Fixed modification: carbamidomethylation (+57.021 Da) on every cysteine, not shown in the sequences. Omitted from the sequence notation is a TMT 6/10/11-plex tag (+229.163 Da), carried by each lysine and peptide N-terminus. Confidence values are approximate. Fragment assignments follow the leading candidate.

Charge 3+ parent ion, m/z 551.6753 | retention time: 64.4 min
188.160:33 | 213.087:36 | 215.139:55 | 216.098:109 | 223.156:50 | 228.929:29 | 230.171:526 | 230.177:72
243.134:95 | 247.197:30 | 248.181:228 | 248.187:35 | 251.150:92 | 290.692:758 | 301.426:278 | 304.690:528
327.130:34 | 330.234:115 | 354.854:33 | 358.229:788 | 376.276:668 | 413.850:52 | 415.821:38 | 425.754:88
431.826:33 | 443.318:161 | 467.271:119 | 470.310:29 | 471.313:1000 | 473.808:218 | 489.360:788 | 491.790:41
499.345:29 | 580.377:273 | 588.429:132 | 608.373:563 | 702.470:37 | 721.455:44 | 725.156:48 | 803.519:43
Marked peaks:
376.276 y_1 +K
489.360 y_2 +L
588.429 y_3 +V
702.470 y_4 +N
803.519 y_5 +T
358.229 b_1 +Q
471.313 b_2 +L
608.373 b_3 +H
304.690 b_3++
721.455 b_4 +L
425.754 b_5++ +E
467.271 b_6-H2O++
330.234 a_1
443.318 a_2
580.377 a_3
215.139 int(LE-CO)
216.098 int(TN)
223.156 int(LH-CO)
243.134 int(LE)
251.150 int(LH)
230.171 whole tag
Proposed peptide: QLHLETNVLK
Est. probability: 99%
Modified residues: only the fixed ones | Monoisotopic mass: 1652.0027 Da | Bonds covered: 9 of 9 | Taxon: Mus musculus | Precursor neutral mass: 1652.004 Da | Order taken from the database: none

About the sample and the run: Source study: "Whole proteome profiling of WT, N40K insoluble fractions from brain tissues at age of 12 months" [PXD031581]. The sample was taken from Mus musculus. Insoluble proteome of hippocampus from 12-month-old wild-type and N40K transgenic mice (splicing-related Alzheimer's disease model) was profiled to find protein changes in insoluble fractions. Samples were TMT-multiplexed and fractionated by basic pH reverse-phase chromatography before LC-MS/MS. Conditions of this sample: run type: fraction series; material: hippocampus; time: 12 months of age; extract: RIPA-insoluble fraction (8 M urea, 2% SDS); tmt mix: wild type and N40K transgenic; fraction: 15. The protease here was trypsin. The spectra come from Q Exactive HF, and fragmentation was by HCD.